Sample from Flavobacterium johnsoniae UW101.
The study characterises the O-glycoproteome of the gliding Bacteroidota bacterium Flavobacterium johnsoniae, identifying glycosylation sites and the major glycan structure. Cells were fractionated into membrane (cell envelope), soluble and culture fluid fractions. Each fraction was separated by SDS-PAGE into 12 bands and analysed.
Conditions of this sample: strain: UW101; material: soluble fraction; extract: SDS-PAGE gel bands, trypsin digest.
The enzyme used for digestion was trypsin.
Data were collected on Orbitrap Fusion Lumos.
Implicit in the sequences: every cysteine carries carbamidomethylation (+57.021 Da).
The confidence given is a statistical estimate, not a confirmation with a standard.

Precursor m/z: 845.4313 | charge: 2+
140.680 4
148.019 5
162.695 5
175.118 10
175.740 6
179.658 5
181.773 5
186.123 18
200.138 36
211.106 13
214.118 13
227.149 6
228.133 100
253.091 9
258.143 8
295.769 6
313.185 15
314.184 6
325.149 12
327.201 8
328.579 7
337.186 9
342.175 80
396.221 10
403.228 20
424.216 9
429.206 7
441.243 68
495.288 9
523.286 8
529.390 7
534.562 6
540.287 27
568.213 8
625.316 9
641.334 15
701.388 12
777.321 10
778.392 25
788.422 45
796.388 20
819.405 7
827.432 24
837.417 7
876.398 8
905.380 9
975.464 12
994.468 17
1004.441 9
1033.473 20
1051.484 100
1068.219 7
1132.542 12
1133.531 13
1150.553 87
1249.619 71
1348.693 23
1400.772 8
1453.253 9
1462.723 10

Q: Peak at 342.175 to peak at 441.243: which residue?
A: The two peaks differ by 99.068; this matches valine (V), residue mass 99.068.

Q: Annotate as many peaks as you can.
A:
  228.133 b2
  1051.484 y10
  1150.553 y11
  342.175 b3
  1249.619 y12
  441.243 b4
  200.138 a2
  540.287 y5
  778.392 y7
  1348.693 y13
  403.228 y4
  1033.473 y10-H2O
  186.123 NV-CO internal
  994.468 y9
  313.185 NVV internal
  641.334 y6
  1133.531 y11-NH3
  211.106 b2-NH3
  214.118 NV internal
  1132.542 y11-H2O
  325.149 b3-NH3
  1462.723 y14
  424.216 b4-NH3
  625.316 y12++
  258.143 y2-NH3
  523.286 b5-NH3
  327.201 LNV internal
  314.184 a3

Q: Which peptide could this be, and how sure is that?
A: NLNVVVGSEHTHGAQK
Confidence: 0.99

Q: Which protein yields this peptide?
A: Large ribosomal subunit protein uL13 (rplM, A5FJH1), residues 126 to 141.